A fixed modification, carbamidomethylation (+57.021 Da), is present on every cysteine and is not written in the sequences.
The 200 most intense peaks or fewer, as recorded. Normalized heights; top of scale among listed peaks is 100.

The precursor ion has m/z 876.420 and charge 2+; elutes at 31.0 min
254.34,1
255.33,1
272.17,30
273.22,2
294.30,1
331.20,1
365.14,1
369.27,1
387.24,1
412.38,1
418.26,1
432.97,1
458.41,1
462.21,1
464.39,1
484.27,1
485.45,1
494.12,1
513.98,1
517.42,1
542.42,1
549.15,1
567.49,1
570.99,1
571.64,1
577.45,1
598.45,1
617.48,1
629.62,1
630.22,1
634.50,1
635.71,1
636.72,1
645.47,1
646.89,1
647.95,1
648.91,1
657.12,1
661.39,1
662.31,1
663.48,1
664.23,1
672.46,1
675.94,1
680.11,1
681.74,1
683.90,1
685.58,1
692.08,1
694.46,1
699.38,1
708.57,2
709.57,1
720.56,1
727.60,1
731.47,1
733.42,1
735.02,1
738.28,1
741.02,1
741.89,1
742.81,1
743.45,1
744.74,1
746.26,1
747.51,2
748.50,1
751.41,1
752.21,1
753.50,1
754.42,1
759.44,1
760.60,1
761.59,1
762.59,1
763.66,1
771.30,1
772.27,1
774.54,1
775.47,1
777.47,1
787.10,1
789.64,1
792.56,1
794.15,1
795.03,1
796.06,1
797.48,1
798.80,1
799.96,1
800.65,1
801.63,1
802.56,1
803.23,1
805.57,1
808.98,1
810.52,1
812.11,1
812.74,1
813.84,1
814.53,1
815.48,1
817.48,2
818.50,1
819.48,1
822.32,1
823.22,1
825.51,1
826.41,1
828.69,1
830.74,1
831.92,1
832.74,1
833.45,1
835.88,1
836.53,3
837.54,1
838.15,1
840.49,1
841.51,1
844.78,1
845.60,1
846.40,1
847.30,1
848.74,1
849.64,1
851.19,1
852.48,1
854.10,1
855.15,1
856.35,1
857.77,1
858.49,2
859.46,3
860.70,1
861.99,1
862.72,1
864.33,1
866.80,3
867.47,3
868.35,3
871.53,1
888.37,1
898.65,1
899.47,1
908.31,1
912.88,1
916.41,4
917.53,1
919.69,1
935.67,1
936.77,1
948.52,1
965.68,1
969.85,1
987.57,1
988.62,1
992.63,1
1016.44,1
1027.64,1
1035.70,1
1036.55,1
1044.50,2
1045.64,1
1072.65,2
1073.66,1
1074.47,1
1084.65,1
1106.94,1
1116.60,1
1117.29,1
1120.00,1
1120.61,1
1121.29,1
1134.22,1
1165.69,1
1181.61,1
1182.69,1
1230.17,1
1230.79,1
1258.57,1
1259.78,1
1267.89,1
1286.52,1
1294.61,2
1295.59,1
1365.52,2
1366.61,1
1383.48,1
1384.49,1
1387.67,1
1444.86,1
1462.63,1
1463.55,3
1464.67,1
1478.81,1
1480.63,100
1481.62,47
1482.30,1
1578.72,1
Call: YSNEWHVQHLADPR (confidence 99%)
Elemental formula: C78H110N24O23; Calculated mass: 1750.8176 Da; Intensity explained: 74%
What each peak is: 272.17 (y2) | 817.48 (b6) | 836.53 (y7) | 837.54 (y7+i) | 867.47 (precursor-18^2) | 916.41 (b7) | 1072.65 (y9) | 1073.66 (y9+i) | 1365.52 (b11) | 1366.61 (b11+i) | 1463.55 (b12-17) | 1464.67 (b12-17+i) | 1480.63 (b12) | 1481.62 (b12+i)

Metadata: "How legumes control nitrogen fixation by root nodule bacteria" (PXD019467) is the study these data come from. Organism: Rhizobium johnstonii 3841. Sample details: strain: 3841; material: bacterial cells (nodule bacteroids mixed with free-living cells); mix: unlabelled pea nodule bacteroids vs 15N-labelled free-living cells (AMS with succinate). The enzyme used for digestion was trypsin. These are CID spectra acquired on LTQ Orbitrap. Fragment tolerance: 0.5 m/z.